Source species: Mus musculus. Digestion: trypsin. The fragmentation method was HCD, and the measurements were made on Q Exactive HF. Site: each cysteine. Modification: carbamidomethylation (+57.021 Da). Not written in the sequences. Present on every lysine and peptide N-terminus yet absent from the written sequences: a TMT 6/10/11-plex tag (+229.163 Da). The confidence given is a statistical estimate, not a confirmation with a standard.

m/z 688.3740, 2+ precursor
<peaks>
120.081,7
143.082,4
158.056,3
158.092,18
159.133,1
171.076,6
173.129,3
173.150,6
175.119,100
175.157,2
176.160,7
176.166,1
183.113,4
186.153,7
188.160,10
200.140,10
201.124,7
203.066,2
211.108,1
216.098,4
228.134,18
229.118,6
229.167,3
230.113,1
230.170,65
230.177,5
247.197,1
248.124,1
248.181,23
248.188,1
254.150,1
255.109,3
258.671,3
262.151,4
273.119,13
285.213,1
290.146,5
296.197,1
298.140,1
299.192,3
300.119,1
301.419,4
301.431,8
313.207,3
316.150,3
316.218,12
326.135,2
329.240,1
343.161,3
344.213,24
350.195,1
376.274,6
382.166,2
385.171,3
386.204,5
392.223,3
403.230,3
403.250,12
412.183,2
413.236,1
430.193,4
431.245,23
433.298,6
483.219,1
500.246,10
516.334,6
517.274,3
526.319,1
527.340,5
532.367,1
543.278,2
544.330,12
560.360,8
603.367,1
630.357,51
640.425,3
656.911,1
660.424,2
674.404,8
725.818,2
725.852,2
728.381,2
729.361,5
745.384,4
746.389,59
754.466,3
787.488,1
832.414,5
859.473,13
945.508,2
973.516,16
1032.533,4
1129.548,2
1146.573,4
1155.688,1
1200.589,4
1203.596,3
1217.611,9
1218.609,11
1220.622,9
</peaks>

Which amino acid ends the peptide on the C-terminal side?
Arginine [R].

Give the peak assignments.
158.092 (y1-NH3); 173.129 (internal-SL-CO); 175.119 (y1); 183.113 (internal-SL-H2O); 200.140 (internal-LN-CO); 201.124 (internal-SL); 203.066 (internal-SD); 228.134 (internal-LN); 229.118 (internal-DL); 230.170 (whole tag); 273.119 (y2-NH3); 290.146 (y2); 298.140 (internal-LSD-H2O); 316.150 (internal-LSD); 316.218 (a1); 343.161 (internal-DLN); 344.213 (b1); 386.204 (y3-NH3); 403.230 (y3); 403.250 (a2); 413.236 (b2-H2O); 430.193 (internal-SDLN); 431.245 (b2); 500.246 (y4-NH3); 516.334 (a3); 517.274 (y4); 526.319 (b3-H2O); 544.330 (b3); 630.357 (y5); 728.381 (b5-H2O); 729.361 (b5-NH3); 745.384 (y6); 746.389 (b5); 832.414 (y7); 859.473 (b6); 945.508 (y8); 973.516 (b7); 1032.533 (y9)

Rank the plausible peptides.
NSLSDLNIDR
Estimated confidence: 0.99
Other possibilities: none in contention